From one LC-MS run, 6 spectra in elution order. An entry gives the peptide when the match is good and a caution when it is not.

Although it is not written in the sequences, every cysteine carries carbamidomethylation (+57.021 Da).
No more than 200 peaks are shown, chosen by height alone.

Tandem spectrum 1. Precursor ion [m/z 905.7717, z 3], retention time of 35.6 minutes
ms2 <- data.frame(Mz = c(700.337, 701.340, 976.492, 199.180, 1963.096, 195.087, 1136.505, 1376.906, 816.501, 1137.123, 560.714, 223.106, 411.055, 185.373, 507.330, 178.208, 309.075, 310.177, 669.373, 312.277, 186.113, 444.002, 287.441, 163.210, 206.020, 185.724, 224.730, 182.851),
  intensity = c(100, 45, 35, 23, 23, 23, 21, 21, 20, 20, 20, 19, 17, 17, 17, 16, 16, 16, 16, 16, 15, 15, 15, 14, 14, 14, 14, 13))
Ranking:
- LISNFEDKM(+15.99)SAVVQCYLPGNEGAR isolated at M+1: 0.60
- another sequence or form: 0.40
Fragment ions: 199.180: a2 | 700.337: y7 | 701.340: y7 M+1 | 976.492: y9 | 1136.505: y10

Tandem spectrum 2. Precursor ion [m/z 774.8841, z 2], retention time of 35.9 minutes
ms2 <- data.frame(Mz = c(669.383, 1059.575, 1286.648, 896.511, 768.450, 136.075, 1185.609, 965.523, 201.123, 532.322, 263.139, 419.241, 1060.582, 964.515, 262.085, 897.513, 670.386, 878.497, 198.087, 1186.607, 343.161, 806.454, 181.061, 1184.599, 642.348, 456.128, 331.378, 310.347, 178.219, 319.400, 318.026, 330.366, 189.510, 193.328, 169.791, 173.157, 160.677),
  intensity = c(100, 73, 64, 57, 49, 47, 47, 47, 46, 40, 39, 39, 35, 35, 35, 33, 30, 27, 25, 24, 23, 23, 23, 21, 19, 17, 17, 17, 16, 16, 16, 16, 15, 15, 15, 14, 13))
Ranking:
- DINM(+15.99)YQVHIRPF: 0.99
Modified residues: oxidation on M4
Elemental formula: C70H105N19O19S
Cleavages seen: 8 of 11
Protein: Candidate alpha glycosidase Glycoside hydrolase family 13 (Fjoh_1208, A5FKN4)
Specificity: one end was not made by the enzyme
Fragment ions: 136.075: imm(Y) | 201.123: a2 | 262.085: internal-NM(+15.99) | 263.139: y2 | 343.161: b3 | 419.241: y3 | 532.322: y4 | 669.383: y5 | 670.386: y5 M+1 | 768.450: y6 | 896.511: y7 | 897.513: y7 M+1 | 1059.575: y8 | 1060.582: y8 M+1

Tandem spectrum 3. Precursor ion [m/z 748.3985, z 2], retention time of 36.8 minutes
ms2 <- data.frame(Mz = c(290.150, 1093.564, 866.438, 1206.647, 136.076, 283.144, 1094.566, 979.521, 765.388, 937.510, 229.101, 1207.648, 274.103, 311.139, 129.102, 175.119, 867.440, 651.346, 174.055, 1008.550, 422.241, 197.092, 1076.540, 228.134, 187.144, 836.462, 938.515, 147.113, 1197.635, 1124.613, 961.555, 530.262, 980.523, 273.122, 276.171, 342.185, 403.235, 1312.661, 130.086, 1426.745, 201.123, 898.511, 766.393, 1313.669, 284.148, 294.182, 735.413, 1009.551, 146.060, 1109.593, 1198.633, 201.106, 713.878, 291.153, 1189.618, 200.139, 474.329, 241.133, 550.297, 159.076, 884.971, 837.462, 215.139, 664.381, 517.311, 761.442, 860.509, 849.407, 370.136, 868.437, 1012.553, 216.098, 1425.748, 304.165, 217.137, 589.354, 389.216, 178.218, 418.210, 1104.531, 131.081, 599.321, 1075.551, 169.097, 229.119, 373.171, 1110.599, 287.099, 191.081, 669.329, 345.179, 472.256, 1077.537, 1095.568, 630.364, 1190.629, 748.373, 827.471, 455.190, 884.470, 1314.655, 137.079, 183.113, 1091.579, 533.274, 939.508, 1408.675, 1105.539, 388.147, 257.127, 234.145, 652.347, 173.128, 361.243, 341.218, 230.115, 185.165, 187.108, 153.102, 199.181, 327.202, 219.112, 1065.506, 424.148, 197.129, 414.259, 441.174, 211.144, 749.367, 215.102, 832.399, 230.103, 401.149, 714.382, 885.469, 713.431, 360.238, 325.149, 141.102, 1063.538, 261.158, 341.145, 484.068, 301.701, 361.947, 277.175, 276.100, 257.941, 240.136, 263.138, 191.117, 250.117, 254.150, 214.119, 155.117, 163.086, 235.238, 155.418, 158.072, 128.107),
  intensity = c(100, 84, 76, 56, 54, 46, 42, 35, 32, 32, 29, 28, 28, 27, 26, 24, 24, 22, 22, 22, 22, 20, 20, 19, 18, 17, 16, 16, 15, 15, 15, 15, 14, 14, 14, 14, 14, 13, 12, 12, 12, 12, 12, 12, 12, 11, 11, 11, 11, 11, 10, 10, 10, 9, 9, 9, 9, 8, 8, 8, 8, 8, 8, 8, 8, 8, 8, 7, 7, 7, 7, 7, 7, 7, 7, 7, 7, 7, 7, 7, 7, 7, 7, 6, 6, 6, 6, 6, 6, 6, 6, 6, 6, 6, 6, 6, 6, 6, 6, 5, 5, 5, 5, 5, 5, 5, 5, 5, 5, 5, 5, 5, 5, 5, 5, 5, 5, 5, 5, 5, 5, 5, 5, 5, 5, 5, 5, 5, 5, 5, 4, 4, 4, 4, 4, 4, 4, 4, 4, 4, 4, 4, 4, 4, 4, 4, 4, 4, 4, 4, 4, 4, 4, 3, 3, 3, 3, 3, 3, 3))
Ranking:
- VW(+3.99)INLTNTQGAFK: 0.90
Modified residues: oxidation to kynurenine on W2
Elemental formula: C68H106N18O20
Cleavages seen: 10 of 12
Protein: T9SS sorting signal type C domain-containing protein (Fjoh_0803, A5FLT3)
Fragment ions: 129.102: y1-H2O | 130.086: y1-NH3 | 147.113: y1 | 276.171: y2-H2O | 277.175: y2-H2O M+1 | 290.150: b2 | 291.153: b2 M+1 | 294.182: y2 | 341.218: internal-INL | 403.235: b3 | 418.210: internal-W(+3.99)IN | 422.241: y4 | 533.274: y5-NH3 | 550.297: y5 | 630.364: b5 | 651.346: y6 | 652.347: y6 M+1 | 765.388: y7 | 766.393: y7 M+1 | 849.407: y8-NH3 | 866.438: y8 | 867.440: y8 M+1 | 868.437: y8 M+2 | 979.521: y9 | 980.523: y9 M+1 | 1075.551: y10-H2O | 1076.540: y10-NH3 | 1077.537: y10-NH3 M+1 | 1093.564: y10 | 1094.566: y10 M+1 | 1095.568: y10 M+2 | 1189.618: y11-NH3 | 1190.629: y11-NH3 M+1 | 1206.647: y11 | 1207.648: y11 M+1

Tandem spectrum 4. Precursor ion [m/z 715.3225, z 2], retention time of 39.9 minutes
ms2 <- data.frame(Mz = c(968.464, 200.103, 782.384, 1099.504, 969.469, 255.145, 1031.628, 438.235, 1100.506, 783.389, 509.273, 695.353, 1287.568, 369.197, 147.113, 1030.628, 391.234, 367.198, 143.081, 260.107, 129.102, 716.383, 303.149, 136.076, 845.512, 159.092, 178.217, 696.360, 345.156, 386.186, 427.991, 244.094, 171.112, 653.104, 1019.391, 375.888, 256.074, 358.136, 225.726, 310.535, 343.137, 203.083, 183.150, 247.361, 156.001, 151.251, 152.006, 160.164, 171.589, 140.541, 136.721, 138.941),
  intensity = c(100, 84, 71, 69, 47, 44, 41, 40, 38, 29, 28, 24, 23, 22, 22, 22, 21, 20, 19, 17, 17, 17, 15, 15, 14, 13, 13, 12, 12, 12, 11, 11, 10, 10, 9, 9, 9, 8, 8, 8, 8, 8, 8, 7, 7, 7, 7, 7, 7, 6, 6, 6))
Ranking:
- AAGMMWSWAAGYK: 0.99
Modified residues: none
Elemental formula: C66H92N16O16S2
Cleavages seen: 10 of 12
Protein: Hypothetical lipoprotein (Fjoh_5006, A5F9W8)
Specificity: one end was not made by the enzyme
Fragment ions: 129.102: y1-H2O | 136.076: imm(Y) | 143.081: b2 | 147.113: y1 | 159.092: imm(W) | 200.103: b3 | 260.107: internal-AGM | 345.156: internal-SWA | 367.198: y3 | 438.235: y4 | 509.273: y5 | 695.353: y6 | 696.360: y6 M+1 | 782.384: y7 | 783.389: y7 M+1 | 968.464: y8 | 969.469: y8 M+1 | 1099.504: y9 | 1100.506: y9 M+1 | 1287.568: y11

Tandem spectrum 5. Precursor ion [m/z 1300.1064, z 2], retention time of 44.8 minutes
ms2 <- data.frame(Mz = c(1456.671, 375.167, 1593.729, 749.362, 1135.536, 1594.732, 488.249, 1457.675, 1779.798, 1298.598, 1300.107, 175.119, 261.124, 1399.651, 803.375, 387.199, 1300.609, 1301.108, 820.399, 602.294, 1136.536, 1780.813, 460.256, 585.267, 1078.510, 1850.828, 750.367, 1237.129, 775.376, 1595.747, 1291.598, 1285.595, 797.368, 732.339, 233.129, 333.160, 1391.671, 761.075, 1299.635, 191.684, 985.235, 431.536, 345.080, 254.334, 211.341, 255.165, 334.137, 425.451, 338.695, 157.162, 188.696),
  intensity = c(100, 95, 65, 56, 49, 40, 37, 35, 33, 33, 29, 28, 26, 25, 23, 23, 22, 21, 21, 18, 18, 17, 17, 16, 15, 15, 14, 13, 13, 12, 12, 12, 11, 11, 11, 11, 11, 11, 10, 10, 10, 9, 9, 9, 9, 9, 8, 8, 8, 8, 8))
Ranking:
- (+26.02)-SFNINFAWHGTYGPSSGVYTPDR: 0.70
- another sequence or form: 0.30
Fragment ions: 175.119: y1 | 233.129: a2 | 261.124: b2 | 375.167: b3 | 387.199: y3 | 460.256: a4 | 488.249: b4 | 585.267: b5-NH3 | 602.294: b5 | 732.339: b6-NH3 | 749.362: b6 | 750.367: b6 M+1 | 797.368: y15^2+ | 803.375: b7-NH3 | 820.399: b7 | 1078.510: y10 | 1135.536: y11 | 1136.536: y11 M+1 | 1291.598: p-NH3^2+ | 1300.107: p^2+ | 1300.609: p^2+ M+1 | 1301.108: p^2+ M+2 | 1399.651: y13 | 1456.671: y14 | 1457.675: y14 M+1 | 1593.729: y15 | 1594.732: y15 M+1 | 1595.747: y15 M+2 | 1779.798: y16 | 1780.813: y16 M+1

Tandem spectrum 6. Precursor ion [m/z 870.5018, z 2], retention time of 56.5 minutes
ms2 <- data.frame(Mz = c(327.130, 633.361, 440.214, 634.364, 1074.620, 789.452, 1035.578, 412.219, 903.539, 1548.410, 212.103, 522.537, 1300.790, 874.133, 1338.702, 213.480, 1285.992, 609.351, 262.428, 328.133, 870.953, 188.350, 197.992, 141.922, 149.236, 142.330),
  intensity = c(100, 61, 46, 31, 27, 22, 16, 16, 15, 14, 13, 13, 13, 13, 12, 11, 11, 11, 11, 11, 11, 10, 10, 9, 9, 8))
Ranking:
- (+26.02)-NADIIITALGVPEFLK: 0.40
- another sequence or form: 0.60
Fragment ions: 212.103: b2 | 327.130: b3 | 328.133: b3 M+1 | 412.219: a4 | 440.214: b4 | 633.361: y5 | 634.364: y5 M+1 | 789.452: y7 | 1074.620: y10 | 1300.790: y12

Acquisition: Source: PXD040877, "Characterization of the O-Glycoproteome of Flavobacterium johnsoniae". Sample source (organism): Flavobacterium johnsoniae UW101. Sample conditions: strain: UW101; extract: SDS-PAGE gel bands, trypsin digest. Proteins were cut into peptides with trypsin. The instrument was Orbitrap Fusion Lumos.